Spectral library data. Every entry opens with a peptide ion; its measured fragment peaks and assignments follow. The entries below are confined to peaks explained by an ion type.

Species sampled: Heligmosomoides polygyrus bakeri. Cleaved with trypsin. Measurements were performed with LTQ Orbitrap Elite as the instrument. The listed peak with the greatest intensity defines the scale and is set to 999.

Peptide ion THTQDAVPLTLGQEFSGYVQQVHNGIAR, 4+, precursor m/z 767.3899
175.1187[48] (y1)
183.1490[91] (int PL-CO)
187.1461[53] (int LT-CO)
211.1439[100] (int PL)
215.1390[46] (int LT)
239.1136[86] (b2)
246.1564[47] (y2)
258.1084[33] (int QE)
294.1813[278] (int PLT-H2O)
312.1920[182] (int PLT)
315.1299[66] (int QDA)
327.6461[33] (b6++)
377.1809[48] (b7++)
425.7079[143] (b8++)
503.2681[45] (y9-NH3++)
511.7809[42] (y9++)
523.7682[73] (b10-H2O++)
530.3082[93] (y5)
532.7733[103] (b10++)
561.3137[89] (y10++)
580.3101[72] (b11-H2O++)
583.2473[58] (b5)
610.3598[44] (int PLTLGQ)
636.2737[41] (b6-H2O)
642.8456[63] (y11++)
654.2853[253] (b6)
667.3649[202] (y6)
671.3561[230] (y12++)
714.8721[345] (y13++)
725.3597[84] (a7)
735.3435[137] (b7-H2O)
746.3758[43] (b14++)
753.3532[999] (b7)
772.0702[316] (y21+++)
779.8939[38] (y14-NH3++)
788.4061[500] (y14++)
843.9223[74] (y15-H2O++)
852.9276[318] (y15++)
894.4930[93] (y8)
908.4460[132] (y16-NH3++)
916.9567[159] (y16++)
936.9559[149] (y17-NH3++)
945.4673[688] (y17++)
963.4901[103] (b9)
993.4996[35] (y18-NH3++)
1002.0098[189] (y18++)
1022.5498[135] (y9)
1044.0248[33] (y19-NH3++)
1046.5277[127] (b10-H2O)
1052.5333[179] (y19++)
1064.5383[94] (b10)
1109.0742[35] (y20++)
1121.6177[65] (y10)
1148.5914[44] (y21-H2O++)
1157.6005[120] (y21++)
1341.7036[39] (y12)
1428.7334[43] (y13)
Certainty: 0.99

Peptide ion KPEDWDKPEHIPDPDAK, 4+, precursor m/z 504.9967
110.0708[106] (immonium H)
129.1013[242] (y1-H2O)
147.1125[92] (y1)
201.1242[30] (y2-NH3)
213.0870[244] (int PD)
218.1500[400] (y2)
284.1248[51] (int PDA)
321.6589[334] (y6++)
342.1304[50] (int PED)
364.1621[39] (int PEH)
421.5314[128] (b10+++)
425.1707[135] (int PDPD)
430.2305[566] (y4)
470.2260[59] (b4)
477.2467[34] (int PEHI)
492.2589[35] (int KPEH)
496.2054[54] (int PDPDA)
529.9199[77] (b13+++)
545.2576[72] (y5)
554.2551[51] (b9-H2O++)
559.7778[51] (y10++)
563.2662[93] (b9++)
600.6126[64] (b15+++)
623.2834[323] (b10-NH3++)
630.2973[135] (y16+++)
631.7950[999] (b10++)
642.3103[584] (y6)
679.8240[82] (b11-NH3++)
688.3375[214] (b11++)
771.3333[87] (b6)
794.3765[85] (b13++)
831.8946[31] (y14++)
Certainty: 0.99

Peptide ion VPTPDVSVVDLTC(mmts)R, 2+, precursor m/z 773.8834
169.1328[236] (a2)
171.1120[138] (int PT-CO)
197.1278[430] (b2)
199.1070[322] (int PT)
213.0867[149] (int PD)
229.1179[29] (int DL)
280.1651[27] (b3-H2O)
296.1257[62] (int TPD-H2O)
298.1758[424] (b3)
312.1550[154] (int PDV)
314.1340[41] (int TPD)
324.1168[27] (y2)
399.1882[45] (int PDVS)
413.2024[33] (int TPDV)
425.1637[39] (y3)
492.2476[16] (b5-H2O)
498.2565[42] (int PDVSV)
510.2575[105] (b5)
538.2483[167] (y4)
581.3339[30] (a6)
609.3267[51] (b6)
616.2944[41] (y11-H2O++)
625.2995[976] (y11++)
653.2748[124] (y5)
666.8184[236] (y12-H2O++)
675.8233[281] (y12++)
678.3489[16] (b7-H2O)
696.3571[24] (b7)
715.3443[49] (y13-H2O++)
724.3499[397] (y13++)
752.3441[253] (y6)
764.8792[128] (precursor-H2O++)
795.4208[23] (b8)
851.4116[135] (y7)
938.4434[451] (y8)
1009.5200[42] (b10)
1037.5107[220] (y9)
1152.5378[137] (y10)
1249.5906[999] (y11)
1332.6266[15] (y12-H2O)
1350.6392[327] (y12)
1447.6875[40] (y13)
Certainty: 0.99

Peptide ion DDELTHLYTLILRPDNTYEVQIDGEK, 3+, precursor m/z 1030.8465
102.0543[20] (immonium E)
110.0707[60] (immonium H)
130.0855[44] (y1-NH3)
147.1121[139] (y1)
203.0672[20] (a2)
231.0612[114] (b2)
239.1148[44] (int TH)
251.1507[37] (int HL)
276.1548[42] (y2)
333.1773[480] (y3)
352.1988[49] (int LTH)
360.1043[412] (b3)
445.1940[23] (a4)
448.2049[189] (y4)
473.1878[132] (b4)
556.2308[57] (b5-H2O)
561.2899[99] (y5)
574.2369[126] (b5)
672.3194[19] (y6-NH3)
683.3005[72] (a6)
689.3480[72] (y6)
693.2852[97] (b6-H2O)
711.2956[223] (b6)
788.4169[58] (y7)
792.4272[174] (b13++)
796.3860[56] (a7)
824.3804[279] (b7)
832.4019[90] (y14++)
888.9456[91] (y15++)
898.4667[248] (b15++)
911.1500[225] (y23+++)
945.4866[127] (y16++)
954.1636[478] (y24+++)
987.4383[102] (b8)
992.5051[297] (y25+++)
1002.0287[122] (y17++)
1024.8461[999] (precursor-H2O+++)
1052.5504[304] (y18++)
1134.0824[798] (y19++)
1152.0648[185] (b19++)
1190.6251[543] (y20++)
1259.1543[456] (y21++)
1265.6302[187] (b21++)
1295.6136[87] (y11)
1309.6781[349] (y22++)
1322.1664[78] (b22++)
1379.6820[248] (b23++)
1472.7184[101] (b25++)
1507.6854[50] (y13)
Certainty: 0.99

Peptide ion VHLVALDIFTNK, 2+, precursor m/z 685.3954
110.0706[67] (immonium H)
120.0798[48] (immonium F)
129.1014[72] (y1-H2O)
147.1122[37] (y1)
209.1379[168] (a2)
213.1599[11] (int LV)
237.1340[999] (b2)
244.1293[33] (y2-NH3)
261.1558[99] (y2)
284.1973[16] (int LVA)
332.2082[31] (b3-H2O)
345.1777[16] (y3-NH3)
350.2183[618] (b3)
362.2031[130] (y3)
399.2237[20] (int VALD)
449.2882[113] (b4)
509.2728[130] (y4)
520.3237[73] (b5)
622.3564[90] (y5)
633.4108[42] (b6)
635.8616[400] (y11++)
676.3914[26] (precursor-H2O++)
737.3837[74] (y6)
748.4349[88] (b7)
850.4664[105] (y7)
861.5201[80] (b8)
921.5038[293] (y8)
1002.5593[23] (y9-H2O)
1008.5895[30] (b9)
1020.5717[446] (y9)
1133.6548[600] (y10)
Certainty: 0.99

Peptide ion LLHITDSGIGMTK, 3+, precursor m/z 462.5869
110.0706[103] (immonium H)
147.1122[159] (y1)
161.0729[34] (int GM-CO)
189.0710[50] (int GM)
230.1497[71] (y2-H2O)
248.1604[327] (y2)
275.1582[74] (y5++)
280.6818[19] (b5-H2O++)
338.1993[25] (b6-H2O++)
347.2030[50] (b6++)
364.2343[292] (b3)
379.2014[77] (y3)
381.7081[45] (b7-H2O++)
390.7165[39] (b7++)
410.2227[37] (b8-H2O++)
418.2137[60] (y4-H2O)
436.2224[999] (y4)
467.2232[59] (int HITD)
477.3189[108] (b4)
549.3084[129] (y5)
560.3548[22] (b5-H2O)
571.2888[20] (y11-H2O++)
578.3665[45] (b5)
606.3290[178] (y6)
636.8354[22] (y12++)
675.3823[21] (b6-H2O)
762.4151[24] (b7-H2O)
780.4279[29] (b7)
819.4371[200] (b8-H2O)
837.4474[249] (b8)
909.4338[20] (y9)
Certainty: 0.99